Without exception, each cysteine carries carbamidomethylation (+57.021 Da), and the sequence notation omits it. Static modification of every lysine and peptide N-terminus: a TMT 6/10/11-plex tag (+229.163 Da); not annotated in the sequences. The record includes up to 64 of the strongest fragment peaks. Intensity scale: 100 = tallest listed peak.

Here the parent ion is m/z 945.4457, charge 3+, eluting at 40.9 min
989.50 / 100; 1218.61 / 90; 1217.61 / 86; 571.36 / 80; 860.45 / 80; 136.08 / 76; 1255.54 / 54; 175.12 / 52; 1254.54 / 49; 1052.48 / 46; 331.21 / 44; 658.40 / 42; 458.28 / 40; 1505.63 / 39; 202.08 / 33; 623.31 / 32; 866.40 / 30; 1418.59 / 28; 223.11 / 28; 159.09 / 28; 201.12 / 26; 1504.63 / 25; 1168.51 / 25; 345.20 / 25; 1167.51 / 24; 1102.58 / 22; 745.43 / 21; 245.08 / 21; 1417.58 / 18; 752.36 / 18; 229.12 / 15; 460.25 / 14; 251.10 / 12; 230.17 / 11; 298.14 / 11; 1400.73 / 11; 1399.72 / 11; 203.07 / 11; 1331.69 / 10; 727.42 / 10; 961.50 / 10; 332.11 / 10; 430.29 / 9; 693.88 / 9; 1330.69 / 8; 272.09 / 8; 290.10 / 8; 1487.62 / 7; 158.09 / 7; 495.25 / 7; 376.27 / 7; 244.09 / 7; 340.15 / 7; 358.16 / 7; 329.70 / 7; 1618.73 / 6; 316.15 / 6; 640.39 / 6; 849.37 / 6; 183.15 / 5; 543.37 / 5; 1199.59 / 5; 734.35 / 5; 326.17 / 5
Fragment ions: 175.12 y1, 460.25 y4, 623.31 y5, 752.36 y6, 866.40 y7, 1052.48 y8, 1167.51 y9, 1254.54 y10, 1504.63 y12, 345.20 b1, 1217.61 b9, 1330.69 b10, 158.09 y1-NH3, 734.35 y6-H2O, 849.37 y7-NH3, 1199.59 b9-H2O, 1399.72 b11-H2O, 272.09 internal SSD-H2O, 290.10 internal SSD, 332.11 internal SDE, 340.15 internal DEL-H2O, 358.16 internal DEL, 136.08 Imm-Y, 159.09 Imm-W, 230.17 cleaved tag, 1168.51 y9 13C, 1218.61 b9 13C, 1255.54 y10 13C, 1331.69 b10 13C, 1505.63 y12 13C
Rank 1: DVLSSDELEISYSN(deam)WNEYN(deam)GIR (prob. 0.95)
Modifications: deamidation on N14 and deamidation on N19
Formula: C121[13C]4H185N28[15N]O46
Calculated monoisotopic mass: 2833.3133 Da
Precursor mass error: +0.7 ppm
Share of listed intensity explained: 52%
Cleavages seen: 11 of 21
Order taken from the database: V2-E9, S11-Y12, N19-I21

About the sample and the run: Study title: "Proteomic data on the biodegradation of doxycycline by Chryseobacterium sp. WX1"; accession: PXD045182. Sample source (organism): Chryseobacterium sp. P567. The sample: strain: WX1; material: cells; time: 24 h; medium: doxycycline degradation medium. The peptides come from proteins digested with trypsin. Data were collected with HCD fragmentation on Orbitrap Exploris 480.